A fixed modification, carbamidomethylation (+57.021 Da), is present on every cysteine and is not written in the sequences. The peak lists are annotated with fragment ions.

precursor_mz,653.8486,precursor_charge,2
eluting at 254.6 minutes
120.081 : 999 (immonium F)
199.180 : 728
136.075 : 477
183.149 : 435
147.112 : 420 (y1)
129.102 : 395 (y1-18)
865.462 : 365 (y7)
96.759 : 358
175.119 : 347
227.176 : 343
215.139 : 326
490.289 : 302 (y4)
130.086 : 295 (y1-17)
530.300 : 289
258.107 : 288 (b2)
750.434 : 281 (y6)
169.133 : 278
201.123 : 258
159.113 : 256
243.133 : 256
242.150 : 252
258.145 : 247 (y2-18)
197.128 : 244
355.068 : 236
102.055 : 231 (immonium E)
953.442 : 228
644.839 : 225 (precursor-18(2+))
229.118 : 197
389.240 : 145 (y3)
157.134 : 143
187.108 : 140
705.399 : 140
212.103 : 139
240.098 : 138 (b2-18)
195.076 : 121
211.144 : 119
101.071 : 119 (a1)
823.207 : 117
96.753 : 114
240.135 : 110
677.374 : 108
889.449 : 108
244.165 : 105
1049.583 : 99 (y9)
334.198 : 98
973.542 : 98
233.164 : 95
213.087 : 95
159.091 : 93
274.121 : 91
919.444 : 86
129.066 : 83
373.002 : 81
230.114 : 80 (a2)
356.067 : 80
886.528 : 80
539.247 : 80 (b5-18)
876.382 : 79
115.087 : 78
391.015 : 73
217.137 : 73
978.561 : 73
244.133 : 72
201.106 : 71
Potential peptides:
  QEALDFLTLEK	99%
Elemental formula: C59H95N13O20
Bond coverage: 6 of 10
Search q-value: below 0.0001
Precursor neutral mass: 1305.683 Da
Order taken from the database: Q1-E2, A3-L4, F6-L7, L9-E10

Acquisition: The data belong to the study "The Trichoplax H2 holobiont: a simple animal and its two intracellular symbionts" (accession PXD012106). Organism(s): Trichoplax sp. H2. The sample: material: whole animals. Enzyme used for proteolysis: trypsin. The peptide ions were fragmented by HCD; the mass spectrometer was Q Exactive.